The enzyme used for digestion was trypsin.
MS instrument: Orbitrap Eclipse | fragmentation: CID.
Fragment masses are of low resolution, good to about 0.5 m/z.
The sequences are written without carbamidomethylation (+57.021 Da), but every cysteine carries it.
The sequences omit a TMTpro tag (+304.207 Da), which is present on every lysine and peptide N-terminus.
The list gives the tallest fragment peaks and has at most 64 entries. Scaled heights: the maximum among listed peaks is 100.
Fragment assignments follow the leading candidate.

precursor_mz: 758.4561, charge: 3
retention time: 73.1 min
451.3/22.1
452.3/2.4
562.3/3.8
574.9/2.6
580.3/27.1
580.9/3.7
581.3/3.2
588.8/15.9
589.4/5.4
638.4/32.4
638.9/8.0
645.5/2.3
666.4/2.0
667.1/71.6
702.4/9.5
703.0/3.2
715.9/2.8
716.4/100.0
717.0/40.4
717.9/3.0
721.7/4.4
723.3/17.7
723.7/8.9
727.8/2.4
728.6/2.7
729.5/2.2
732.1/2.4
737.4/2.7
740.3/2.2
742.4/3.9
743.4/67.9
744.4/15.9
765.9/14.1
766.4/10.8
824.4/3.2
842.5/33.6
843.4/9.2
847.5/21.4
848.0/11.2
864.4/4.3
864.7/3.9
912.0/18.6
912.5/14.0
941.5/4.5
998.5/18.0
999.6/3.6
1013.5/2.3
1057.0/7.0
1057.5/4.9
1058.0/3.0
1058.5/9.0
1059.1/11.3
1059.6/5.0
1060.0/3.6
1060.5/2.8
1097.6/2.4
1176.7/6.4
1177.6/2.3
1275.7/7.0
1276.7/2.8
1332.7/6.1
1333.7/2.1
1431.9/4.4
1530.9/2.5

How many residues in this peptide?
15 residues long.

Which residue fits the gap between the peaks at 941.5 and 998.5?
A gap of 57.0 fits glycine (G), residue mass 57.0.

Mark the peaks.
451.3: y_1 +K, 580.3: y_2 +E, 743.4: y_3 +Y, 842.5: y_4 +V, 941.5: y_5 +V, 998.5: y_6 +G, 1097.6: y_7 +V, 1013.5: b_7, 1176.7: b_8 +Y, 588.8: b_8²⁺, 1275.7: b_9 +V, 638.4: b_9²⁺, 1332.7: b_10 +G, 667.1: b_10²⁺, 1431.9: b_11 +V, 716.4: b_11²⁺, 1530.9: b_12 +V, 765.9: b_12²⁺, 847.5: b_13²⁺ +Y, 912.0: b_14²⁺ +E, 562.3: y_2-H2O, 824.4: y_4-H2O, 452.3: y_1 M+1, 744.4: y_3 M+1, 843.4: y_4 M+1, 999.6: y_6 M+1, 1177.6: b_8 M+1, 1276.7: b_9 M+1, 1333.7: b_10 M+1

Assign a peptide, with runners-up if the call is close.
RPVVVTGYVGVVYEK (99%)

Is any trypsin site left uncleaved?
Zero.

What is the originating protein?
Uncharacterized protein (KY5_4996, A0A291QEV6), residues 118 to 132.

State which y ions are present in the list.
y1, y2, y3, y4, y5, y6 and y7.

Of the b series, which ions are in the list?
b7, b8, b9, b10, b11, b12, b13 and b14.